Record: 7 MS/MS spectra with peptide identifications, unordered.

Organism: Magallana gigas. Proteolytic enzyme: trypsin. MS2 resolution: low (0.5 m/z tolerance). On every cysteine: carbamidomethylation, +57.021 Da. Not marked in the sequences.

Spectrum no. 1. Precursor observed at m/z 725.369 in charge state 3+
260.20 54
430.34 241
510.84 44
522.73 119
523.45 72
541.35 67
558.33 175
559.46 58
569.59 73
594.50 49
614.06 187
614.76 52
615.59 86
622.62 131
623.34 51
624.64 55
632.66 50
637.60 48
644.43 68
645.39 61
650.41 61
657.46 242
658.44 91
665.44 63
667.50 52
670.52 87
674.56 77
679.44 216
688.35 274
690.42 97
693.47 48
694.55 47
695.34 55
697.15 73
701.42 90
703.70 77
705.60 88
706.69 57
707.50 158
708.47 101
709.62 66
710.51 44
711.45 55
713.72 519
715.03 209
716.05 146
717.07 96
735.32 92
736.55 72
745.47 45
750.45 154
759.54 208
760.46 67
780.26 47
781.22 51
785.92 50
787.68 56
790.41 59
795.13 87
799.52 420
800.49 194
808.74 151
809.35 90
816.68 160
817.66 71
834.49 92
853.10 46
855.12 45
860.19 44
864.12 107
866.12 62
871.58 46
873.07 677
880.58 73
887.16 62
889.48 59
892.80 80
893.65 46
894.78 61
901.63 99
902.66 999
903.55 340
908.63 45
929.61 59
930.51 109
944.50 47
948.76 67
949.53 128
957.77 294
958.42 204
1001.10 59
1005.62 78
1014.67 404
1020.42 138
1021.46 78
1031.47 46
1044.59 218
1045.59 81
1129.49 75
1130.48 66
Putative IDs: {"QHLLSGGDYGDTMAAVQGLLK": 0.99}
Backbone bonds with an ion: 9 of 20 | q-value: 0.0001
Identified fragments: 260.20 -> y2 | 430.34 -> y4 | 558.33 -> y5 | 657.46 -> y6 | 799.52 -> y8 | 930.51 -> y9 | 693.47 -> b7 | 688.35 -> b13++ | 759.54 -> b15++ | 809.35 -> b16++ | 873.07 -> b17++ | 901.63 -> b18++ | 1014.67 -> b20++ | 541.35 -> y5-NH3 | 711.45 -> y7-NH3 | 790.41 -> b8-H2O | 679.44 -> b13-H2O++ | 715.03 -> b14-H2O++ | 750.45 -> b15-H2O++ | 864.12 -> b17-H2O++ | 559.46 -> y5 M+1 | 658.44 -> y6 M+1 | 800.49 -> y8 M+1

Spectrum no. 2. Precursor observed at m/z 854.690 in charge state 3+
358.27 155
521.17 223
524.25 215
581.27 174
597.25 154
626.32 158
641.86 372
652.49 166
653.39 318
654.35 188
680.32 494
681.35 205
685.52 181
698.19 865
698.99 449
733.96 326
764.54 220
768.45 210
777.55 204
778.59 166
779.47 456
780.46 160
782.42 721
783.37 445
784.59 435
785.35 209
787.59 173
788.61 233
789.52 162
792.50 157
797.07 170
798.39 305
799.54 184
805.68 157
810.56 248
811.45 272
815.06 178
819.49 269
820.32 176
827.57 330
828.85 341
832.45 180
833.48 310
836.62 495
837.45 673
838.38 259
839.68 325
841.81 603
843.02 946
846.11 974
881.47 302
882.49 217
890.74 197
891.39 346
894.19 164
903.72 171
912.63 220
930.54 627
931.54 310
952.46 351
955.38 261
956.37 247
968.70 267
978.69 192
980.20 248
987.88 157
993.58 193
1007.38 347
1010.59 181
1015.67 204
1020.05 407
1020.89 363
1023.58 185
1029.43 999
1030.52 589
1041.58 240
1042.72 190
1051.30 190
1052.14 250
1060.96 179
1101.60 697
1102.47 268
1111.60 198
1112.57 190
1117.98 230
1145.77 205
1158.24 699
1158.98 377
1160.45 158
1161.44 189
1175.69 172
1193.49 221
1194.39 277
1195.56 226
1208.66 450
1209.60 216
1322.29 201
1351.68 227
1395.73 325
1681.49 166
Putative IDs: {"YPMEPMEEWEDDEVEEYITK": 0.90}
Backbone bonds with an ion: 12 of 19 | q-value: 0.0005
Identified fragments: 524.25 -> y4 | 653.39 -> y5 | 782.42 -> y6 | 881.47 -> y7 | 1010.59 -> y8 | 685.52 -> y11++ | 843.02 -> y13++ | 521.17 -> b4 | 1007.38 -> b8 | 1193.49 -> b9 | 1681.49 -> b13 | 890.74 -> b14++ | 955.38 -> b15++ | 1020.05 -> b16++ | 1101.60 -> b17++ | 1158.24 -> b18++ | 1208.66 -> b19++ | 832.45 -> b13-H2O++ | 783.37 -> y6 M+1 | 882.49 -> y7 M+1

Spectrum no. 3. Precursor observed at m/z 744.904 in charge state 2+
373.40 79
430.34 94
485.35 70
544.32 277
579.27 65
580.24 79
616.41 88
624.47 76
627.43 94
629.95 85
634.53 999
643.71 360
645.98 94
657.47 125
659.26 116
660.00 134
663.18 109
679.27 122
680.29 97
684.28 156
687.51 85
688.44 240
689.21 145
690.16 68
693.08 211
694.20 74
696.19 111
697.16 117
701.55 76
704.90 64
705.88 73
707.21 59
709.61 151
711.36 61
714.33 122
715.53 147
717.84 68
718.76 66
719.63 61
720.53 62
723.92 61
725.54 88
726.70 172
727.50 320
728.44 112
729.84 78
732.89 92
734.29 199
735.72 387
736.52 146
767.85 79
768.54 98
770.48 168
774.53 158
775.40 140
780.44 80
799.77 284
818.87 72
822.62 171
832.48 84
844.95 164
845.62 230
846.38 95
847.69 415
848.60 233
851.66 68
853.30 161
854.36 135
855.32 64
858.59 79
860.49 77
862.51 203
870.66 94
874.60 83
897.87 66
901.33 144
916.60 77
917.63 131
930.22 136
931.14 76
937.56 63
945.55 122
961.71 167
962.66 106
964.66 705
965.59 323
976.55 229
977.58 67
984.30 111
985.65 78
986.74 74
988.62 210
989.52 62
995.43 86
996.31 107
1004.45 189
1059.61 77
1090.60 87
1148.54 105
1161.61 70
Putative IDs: {"VVTNASFIINPGEK": 0.90}
Backbone bonds with an ion: 7 of 13 | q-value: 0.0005
Identified fragments: 430.34 -> y4 | 544.32 -> y5 | 657.47 -> y6 | 770.48 -> y7 | 917.63 -> y8 | 1004.45 -> y9 | 645.98 -> y12++ | 485.35 -> b5 | 832.48 -> b8 | 945.55 -> b9 | 1059.61 -> b10 | 735.72 -> p-H2O++

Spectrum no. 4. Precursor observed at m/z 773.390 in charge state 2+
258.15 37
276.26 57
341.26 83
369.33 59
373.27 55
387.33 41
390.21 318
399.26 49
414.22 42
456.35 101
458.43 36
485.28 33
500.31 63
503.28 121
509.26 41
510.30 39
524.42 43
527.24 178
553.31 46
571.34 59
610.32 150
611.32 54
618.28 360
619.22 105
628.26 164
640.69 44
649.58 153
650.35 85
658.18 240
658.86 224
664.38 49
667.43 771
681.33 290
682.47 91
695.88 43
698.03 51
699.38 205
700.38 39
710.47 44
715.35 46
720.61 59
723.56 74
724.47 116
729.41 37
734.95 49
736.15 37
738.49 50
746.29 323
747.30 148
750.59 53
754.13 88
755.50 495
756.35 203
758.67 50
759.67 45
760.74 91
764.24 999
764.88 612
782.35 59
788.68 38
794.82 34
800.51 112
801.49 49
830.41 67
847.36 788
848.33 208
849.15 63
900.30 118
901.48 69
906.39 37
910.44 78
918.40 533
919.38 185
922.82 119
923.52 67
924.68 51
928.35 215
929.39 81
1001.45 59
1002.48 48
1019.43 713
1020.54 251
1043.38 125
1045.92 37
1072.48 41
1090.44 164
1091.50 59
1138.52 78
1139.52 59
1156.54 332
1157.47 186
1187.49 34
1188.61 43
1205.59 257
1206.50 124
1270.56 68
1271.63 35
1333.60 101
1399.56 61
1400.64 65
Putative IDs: {"VIQDATATQDINEK": 0.99}
Backbone bonds with an ion: 12 of 13 | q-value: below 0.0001
Identified fragments: 390.21 -> y3 | 503.28 -> y4 | 618.28 -> y5 | 746.29 -> y6 | 847.36 -> y7 | 918.40 -> y8 | 1019.43 -> y9 | 1090.44 -> y10 | 1205.59 -> y11 | 1333.60 -> y12 | 667.43 -> y12++ | 341.26 -> b3 | 527.24 -> b5 | 628.26 -> b6 | 699.38 -> b7 | 800.51 -> b8 | 928.35 -> b9 | 1043.38 -> b10 | 1156.54 -> b11 | 1270.56 -> b12 | 1399.56 -> b13 | 258.15 -> y2-H2O | 485.28 -> y4-H2O | 830.41 -> y7-NH3 | 1001.45 -> y9-H2O | 1072.48 -> y10-H2O | 1187.49 -> y11-H2O | 509.26 -> b5-H2O | 610.32 -> b6-H2O | 681.33 -> b7-H2O | 782.35 -> b8-H2O | 910.44 -> b9-H2O | 1138.52 -> b11-H2O | 764.24 -> p-H2O++ | 619.22 -> y5 M+1 | 682.47 -> b7-H2O M+1 | 700.38 -> b7 M+1 | 747.30 -> y6 M+1 | 801.49 -> b8 M+1 | 848.33 -> y7 M+1 | 919.38 -> y8 M+1 | 929.39 -> b9 M+1 | 1020.54 -> y9 M+1 | 1091.50 -> y10 M+1 | 1157.47 -> b11 M+1 | 1206.50 -> y11 M+1 | 1271.63 -> b12 M+1 | 1400.64 -> b13 M+1

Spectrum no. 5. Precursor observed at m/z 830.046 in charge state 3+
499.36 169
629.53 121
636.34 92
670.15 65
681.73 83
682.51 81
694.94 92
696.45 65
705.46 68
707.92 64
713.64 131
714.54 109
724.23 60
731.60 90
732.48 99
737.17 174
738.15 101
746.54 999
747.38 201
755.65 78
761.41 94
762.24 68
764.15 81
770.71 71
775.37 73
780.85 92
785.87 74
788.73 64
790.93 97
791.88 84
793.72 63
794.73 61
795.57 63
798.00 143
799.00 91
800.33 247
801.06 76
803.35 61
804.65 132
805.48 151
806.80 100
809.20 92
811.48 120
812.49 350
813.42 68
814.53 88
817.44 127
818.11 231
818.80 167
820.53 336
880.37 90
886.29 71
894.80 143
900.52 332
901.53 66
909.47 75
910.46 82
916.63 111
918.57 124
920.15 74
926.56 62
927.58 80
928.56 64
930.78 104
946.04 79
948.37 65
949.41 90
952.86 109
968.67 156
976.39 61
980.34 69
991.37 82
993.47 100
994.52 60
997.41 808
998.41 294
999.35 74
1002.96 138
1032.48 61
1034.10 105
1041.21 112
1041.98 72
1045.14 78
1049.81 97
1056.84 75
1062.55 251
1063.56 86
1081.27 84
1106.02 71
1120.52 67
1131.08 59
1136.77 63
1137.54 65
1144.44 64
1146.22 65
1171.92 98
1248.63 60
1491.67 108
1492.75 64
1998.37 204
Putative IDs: {"VVQEIHDQIGENEPTYDEMNK": 0.99}
Backbone bonds with an ion: 10 of 20 | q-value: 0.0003
Identified fragments: 636.34 -> y5 | 900.52 -> y7 | 997.41 -> y8 | 499.36 -> y8++ | 713.64 -> y12++ | 1081.27 -> y18++ | 764.15 -> y19+++ | 949.41 -> b8 | 1062.55 -> b9 | 1248.63 -> b11 | 681.73 -> b12++ | 1491.67 -> b13 | 746.54 -> b13++ | 1171.92 -> b20++ | 980.34 -> y8-NH3 | 761.41 -> y13-H2O++ | 803.35 -> b7-H2O | 785.87 -> b14-H2O++ | 901.53 -> y7 M+1 | 998.41 -> y8 M+1 | 1063.56 -> b9 M+1 | 1492.75 -> b13 M+1

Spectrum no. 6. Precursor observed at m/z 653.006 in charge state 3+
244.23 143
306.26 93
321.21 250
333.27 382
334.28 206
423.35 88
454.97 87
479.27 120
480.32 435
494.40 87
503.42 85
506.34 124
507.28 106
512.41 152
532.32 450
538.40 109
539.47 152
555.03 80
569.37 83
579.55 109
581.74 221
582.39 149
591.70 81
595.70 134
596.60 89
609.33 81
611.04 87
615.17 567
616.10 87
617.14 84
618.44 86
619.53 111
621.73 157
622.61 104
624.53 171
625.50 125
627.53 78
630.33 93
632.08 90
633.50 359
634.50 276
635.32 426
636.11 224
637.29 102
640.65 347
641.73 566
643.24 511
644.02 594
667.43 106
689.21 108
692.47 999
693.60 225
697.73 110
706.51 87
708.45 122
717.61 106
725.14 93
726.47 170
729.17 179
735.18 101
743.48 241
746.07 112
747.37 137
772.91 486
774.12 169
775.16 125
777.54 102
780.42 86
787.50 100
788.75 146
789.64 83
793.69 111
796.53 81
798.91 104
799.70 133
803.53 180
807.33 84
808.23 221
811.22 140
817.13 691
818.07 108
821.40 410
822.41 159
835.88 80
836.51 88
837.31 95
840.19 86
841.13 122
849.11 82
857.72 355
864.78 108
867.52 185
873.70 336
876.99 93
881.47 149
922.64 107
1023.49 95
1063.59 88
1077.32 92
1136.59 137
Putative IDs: {"NPIFVHISDIEGEYVPK": 0.99}
Backbone bonds with an ion: 12 of 16 | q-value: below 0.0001
Identified fragments: 244.23 -> y2 | 506.34 -> y4 | 635.32 -> y5 | 692.47 -> y6 | 821.40 -> y7 | 743.48 -> y13++ | 817.13 -> y14++ | 873.70 -> y15++ | 615.17 -> y16+++ | 708.45 -> b6 | 454.97 -> b8++ | 1023.49 -> b9 | 512.41 -> b9++ | 633.50 -> b11++ | 726.47 -> b13++ | 857.72 -> b15++ | 1136.59 -> b10 or y10 | 693.60 -> y6 M+1 | 822.41 -> y7 M+1

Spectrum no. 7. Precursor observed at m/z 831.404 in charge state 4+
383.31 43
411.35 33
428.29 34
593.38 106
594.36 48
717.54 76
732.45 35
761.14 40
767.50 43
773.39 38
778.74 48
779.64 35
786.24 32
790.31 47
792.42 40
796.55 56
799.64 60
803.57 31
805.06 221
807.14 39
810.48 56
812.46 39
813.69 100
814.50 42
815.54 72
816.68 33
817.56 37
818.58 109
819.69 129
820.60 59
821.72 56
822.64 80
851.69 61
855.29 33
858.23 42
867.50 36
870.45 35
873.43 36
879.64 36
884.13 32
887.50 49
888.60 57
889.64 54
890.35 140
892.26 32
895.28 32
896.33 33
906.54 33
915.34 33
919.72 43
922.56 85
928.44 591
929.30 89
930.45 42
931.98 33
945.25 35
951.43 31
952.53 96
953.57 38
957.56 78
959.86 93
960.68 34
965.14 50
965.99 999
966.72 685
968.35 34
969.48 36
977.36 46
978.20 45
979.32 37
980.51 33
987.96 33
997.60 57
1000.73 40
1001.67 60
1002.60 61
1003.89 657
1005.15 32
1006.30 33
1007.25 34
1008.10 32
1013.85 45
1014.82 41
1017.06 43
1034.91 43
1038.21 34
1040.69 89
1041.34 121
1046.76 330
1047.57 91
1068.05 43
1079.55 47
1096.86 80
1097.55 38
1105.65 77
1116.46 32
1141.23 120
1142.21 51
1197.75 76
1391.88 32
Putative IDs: {"ANEILDDGTLAEEELMDELEKEEIPAHIR": 0.98}
Backbone bonds with an ion: 7 of 28 | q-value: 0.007
Identified fragments: 593.38 -> y5 | 1041.34 -> y17++ | 1141.23 -> y19++ | 928.44 -> y24+++ | 965.99 -> y25+++ | 1003.89 -> y26+++ | 1046.76 -> y27+++ | 428.29 -> b4 | 818.58 -> y7-NH3 | 594.36 -> y5 M+1